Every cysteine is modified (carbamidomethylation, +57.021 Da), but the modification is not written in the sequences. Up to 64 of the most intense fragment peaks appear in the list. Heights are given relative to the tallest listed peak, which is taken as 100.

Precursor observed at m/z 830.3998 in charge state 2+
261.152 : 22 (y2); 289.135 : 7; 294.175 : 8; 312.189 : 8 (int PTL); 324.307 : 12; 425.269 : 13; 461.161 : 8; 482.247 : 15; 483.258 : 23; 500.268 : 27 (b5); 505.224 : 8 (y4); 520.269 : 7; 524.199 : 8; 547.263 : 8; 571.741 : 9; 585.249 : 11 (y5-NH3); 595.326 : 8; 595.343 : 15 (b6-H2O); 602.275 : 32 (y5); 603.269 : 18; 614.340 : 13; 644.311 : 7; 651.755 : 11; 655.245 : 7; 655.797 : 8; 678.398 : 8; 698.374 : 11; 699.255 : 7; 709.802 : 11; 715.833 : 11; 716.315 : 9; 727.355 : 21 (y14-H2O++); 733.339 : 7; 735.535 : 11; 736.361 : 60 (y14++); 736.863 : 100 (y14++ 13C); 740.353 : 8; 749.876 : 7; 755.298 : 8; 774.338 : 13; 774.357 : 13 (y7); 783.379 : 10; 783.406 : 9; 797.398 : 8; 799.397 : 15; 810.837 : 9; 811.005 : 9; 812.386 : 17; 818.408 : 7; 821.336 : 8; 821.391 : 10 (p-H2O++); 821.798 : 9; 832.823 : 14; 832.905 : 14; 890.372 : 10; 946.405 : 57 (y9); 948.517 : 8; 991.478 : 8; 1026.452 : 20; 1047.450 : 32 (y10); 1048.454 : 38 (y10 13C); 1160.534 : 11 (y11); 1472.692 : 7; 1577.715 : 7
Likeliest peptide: STPTLLTGDTAPEDNK (near certain)
Mods: none | Monoisotopic mass: 1658.7999 Da | Matched intensity: 49% | Cleavages seen: 8 of 15 | Measured neutral mass: 1658.785 Da

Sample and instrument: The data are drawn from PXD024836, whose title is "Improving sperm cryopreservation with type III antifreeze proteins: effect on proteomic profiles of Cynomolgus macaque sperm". Washed sperm were sonicated in lysis buffer, and protein was quantified by BCA and digested with trypsin. Peptides were separated on a 25 cm C18 column with a nanoElute UHPLC and analysed label-free on a timsTOF Pro in PASEF mode. The peptides come from proteins digested with trypsin. Acquisition was done on timsTOF Pro.